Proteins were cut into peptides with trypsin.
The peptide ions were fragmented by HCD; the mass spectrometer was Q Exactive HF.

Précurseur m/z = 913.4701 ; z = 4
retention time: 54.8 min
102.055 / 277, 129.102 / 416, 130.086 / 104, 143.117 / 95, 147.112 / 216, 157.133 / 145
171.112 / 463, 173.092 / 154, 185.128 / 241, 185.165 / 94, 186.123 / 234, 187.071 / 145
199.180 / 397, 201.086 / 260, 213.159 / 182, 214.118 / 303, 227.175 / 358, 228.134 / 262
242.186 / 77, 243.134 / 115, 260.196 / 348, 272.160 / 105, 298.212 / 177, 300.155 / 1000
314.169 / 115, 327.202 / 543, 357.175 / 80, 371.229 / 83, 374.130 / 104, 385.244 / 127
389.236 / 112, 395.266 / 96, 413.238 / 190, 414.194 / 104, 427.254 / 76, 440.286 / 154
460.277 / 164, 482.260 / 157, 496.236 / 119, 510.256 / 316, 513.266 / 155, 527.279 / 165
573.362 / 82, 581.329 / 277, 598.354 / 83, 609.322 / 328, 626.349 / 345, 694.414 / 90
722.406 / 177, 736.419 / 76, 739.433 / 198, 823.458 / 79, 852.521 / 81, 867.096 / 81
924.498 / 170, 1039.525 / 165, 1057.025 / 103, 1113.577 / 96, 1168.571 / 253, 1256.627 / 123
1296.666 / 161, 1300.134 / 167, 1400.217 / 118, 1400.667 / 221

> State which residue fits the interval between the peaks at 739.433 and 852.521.
Delta = 113.088; match: leucine or isoleucine (L/I) (residue mass 113.084).

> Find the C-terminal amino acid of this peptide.
That is lysine (K).

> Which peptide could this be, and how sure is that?
LGELNVLLAESGNDLDETKETLKEDTSYLAELK (prob. 0.99)

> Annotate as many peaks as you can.
147.112 is y1; 260.196 is y2; 389.236 is y3; 460.277 is y4; 573.362 is y5; 736.419 is y6; 823.458 is y7; 924.498 is y8; 1039.525 is y9; 1168.571 is y10; 1296.666 is y11; 1057.025 is y18++; 1113.577 is y19++; 1256.627 is y22++; 1300.134 is y23++; 867.096 is y23+++; 171.112 is b2; 300.155 is b3; 413.238 is b4; 527.279 is b5; 626.349 is b6; 739.433 is b7; 852.521 is b8; 129.102 is y1-H2O; 130.086 is y1-NH3; 242.186 is y2-H2O; 371.229 is y3-H2O; 510.256 is b5-NH3; 609.322 is b6-NH3; 722.406 is b7-NH3; 143.117 is a2; 272.160 is a3; 385.244 is a4; 598.354 is a6; 157.133 is int(LA-CO); 173.092 is int(AE-CO); 185.128 is int(LA); 185.165 is int(VL-CO); 186.123 is int(NV-CO); 187.071 is int(GE); 199.180 is int(LL-CO); 201.086 is int(AE); 213.159 is int(VL); 214.118 is int(NV); 227.175 is int(LL); 228.134 is int(LN); 243.134 is int(EL); 298.212 is int(LLA); 314.169 is int(LAE); 327.202 is int(LNV); 357.175 is int(ELN); 374.130 is int(SGND); 414.194 is int(GELN); 427.254 is int(LLAE); 440.286 is int(LNVL); 102.055 is immonium E

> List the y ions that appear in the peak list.
y1, y2, y3, y4, y5, y6, y7, y8, y9, y10, y11, y18, y19, y22 and y23.

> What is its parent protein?
Uncharacterized protein (PCOR1329_LOCUS42600, A0ABN9TV18, Prorocentrum cordatum), residues 350 to 382.